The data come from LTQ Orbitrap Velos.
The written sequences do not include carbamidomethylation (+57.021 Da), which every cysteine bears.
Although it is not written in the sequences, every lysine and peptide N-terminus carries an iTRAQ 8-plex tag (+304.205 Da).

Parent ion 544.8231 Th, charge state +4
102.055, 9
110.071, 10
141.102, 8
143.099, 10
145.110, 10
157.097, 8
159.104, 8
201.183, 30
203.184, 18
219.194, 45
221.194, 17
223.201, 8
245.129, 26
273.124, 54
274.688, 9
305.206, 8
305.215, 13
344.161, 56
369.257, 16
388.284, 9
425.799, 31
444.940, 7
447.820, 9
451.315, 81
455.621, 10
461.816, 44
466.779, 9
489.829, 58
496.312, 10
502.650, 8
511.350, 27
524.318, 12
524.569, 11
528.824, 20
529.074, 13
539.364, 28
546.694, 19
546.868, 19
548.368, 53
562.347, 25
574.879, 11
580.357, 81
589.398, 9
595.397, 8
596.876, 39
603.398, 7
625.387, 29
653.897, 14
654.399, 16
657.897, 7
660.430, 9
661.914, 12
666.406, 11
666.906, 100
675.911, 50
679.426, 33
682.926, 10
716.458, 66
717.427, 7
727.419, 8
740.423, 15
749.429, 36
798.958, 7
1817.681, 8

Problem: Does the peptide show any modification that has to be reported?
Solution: Yes. To report: oxidation on M8.

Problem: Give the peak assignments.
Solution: 451.315 y1, 580.357 y2, 679.426 y3, 369.257 b1²⁺, 425.799 b2²⁺, 489.829 b3²⁺, 539.364 b4²⁺, 596.876 b5²⁺, 625.387 b6²⁺, 675.911 b7²⁺, 749.429 b8²⁺, 798.958 b9²⁺, 562.347 y2-H2O, 666.906 b7-H2O²⁺, 740.423 b8-H2O²⁺, 528.824 parent-CH4SO⁴⁺, 102.055 imm. E, 305.215 intact tag, 529.074 parent-CH4SO⁴⁺ isotope

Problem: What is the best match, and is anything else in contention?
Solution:
  KLQVDGTM[Oxidation]VEK, near certain

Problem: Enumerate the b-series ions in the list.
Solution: b1, b2, b3, b4, b5, b6, b7, b8 and b9.